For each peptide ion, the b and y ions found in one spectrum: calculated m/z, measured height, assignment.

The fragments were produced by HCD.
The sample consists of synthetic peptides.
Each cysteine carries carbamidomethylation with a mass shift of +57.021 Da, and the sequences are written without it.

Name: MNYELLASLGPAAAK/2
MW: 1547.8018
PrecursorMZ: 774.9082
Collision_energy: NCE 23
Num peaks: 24
147.113 6 y1
218.150 20 y2
246.091 24 b2
289.187 8 y3
409.154 17 b3
457.277 30 y5
514.298 95 y6
538.197 26 b4
627.382 27 y7
651.281 30 b5
652.366 4 y13^2
714.414 74 y8
764.365 26 b6
785.452 100 y9
835.402 22 b7
898.536 65 y10
922.434 11 b8
1011.620 34 y11
1035.518 10 b9
1092.539 10 b10
1140.662 17 y12
1260.629 2 b12
1303.726 14 y13
1331.666 6 b13

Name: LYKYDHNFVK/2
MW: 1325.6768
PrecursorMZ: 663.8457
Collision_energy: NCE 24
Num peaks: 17
147.113 17 y1
246.181 5 y2
277.155 18 b2
393.250 4 y3
507.293 3 y4
525.772 100 y8^2
541.259 13 b8^2
568.313 8 b4
590.793 14 b9^2
607.304 50 y9^2
644.352 20 y5
683.340 17 b5
759.378 21 y6
922.442 70 y7
1050.537 33 y8
1081.510 12 b8
1180.579 21 b9

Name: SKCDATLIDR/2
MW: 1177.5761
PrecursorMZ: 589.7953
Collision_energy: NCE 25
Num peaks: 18
175.119 17 y1
216.134 50 b2
290.146 8 y2
376.165 16 b3
403.230 7 y3
482.232 6 y8^2
491.192 10 b4
516.314 8 y4
546.279 14 y9^2
562.229 5 b5
617.362 15 y5
663.277 4 b6
688.399 19 y6
776.361 3 b7
803.426 31 y7
889.445 5 b8
963.456 100 y8
1004.472 10 b9

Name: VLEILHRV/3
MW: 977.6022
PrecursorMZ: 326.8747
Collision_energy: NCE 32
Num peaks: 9
206.127 19 y3^2
213.160 5 b2
262.669 17 y4^2
274.187 21 y2
319.211 5 y5^2
411.246 73 y3
524.330 100 y4
637.414 72 y5
766.457 39 y6

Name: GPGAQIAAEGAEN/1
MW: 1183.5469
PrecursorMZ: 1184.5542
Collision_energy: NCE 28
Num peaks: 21
155.081 3 b2
212.103 4 b3
262.103 4 y2
283.140 15 b4
390.162 8 y4
411.199 47 b5
519.205 13 y5
524.283 89 b6
590.242 17 y6
595.320 98 b7
661.279 32 y7
666.357 86 b8
774.363 26 y8
795.400 100 b9
852.421 31 b10
902.421 12 y9
923.458 58 b11
973.458 2 y10
1030.480 2 y11
1052.501 71 b12
1127.533 3 y12

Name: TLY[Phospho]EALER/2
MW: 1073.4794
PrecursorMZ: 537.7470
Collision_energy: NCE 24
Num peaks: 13
175.119 6 y1
215.139 29 b2
304.162 6 y2
417.246 7 y3
458.169 9 b3
487.223 22 y7^2
488.283 9 y4
587.211 3 b4
617.325 16 y5
658.248 3 b5
771.332 1 b6
860.355 100 y6
973.439 4 y7

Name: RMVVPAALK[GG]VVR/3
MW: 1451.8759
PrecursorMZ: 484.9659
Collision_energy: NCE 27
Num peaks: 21
175.119 66 y1
274.187 44 y2
292.173 25 b5^2
308.200 15 y4^2
327.691 13 b6^2
363.210 10 b7^2
364.742 50 y5^2
373.256 56 y3
387.217 24 b3
400.261 25 y6^2
484.306 83 y8^2
486.286 98 b4
540.821 5 b9^2
615.394 100 y4
654.376 69 b6
725.413 83 b7
728.478 40 y5
799.515 36 y6
838.497 20 b8
870.552 15 y7
967.605 12 y8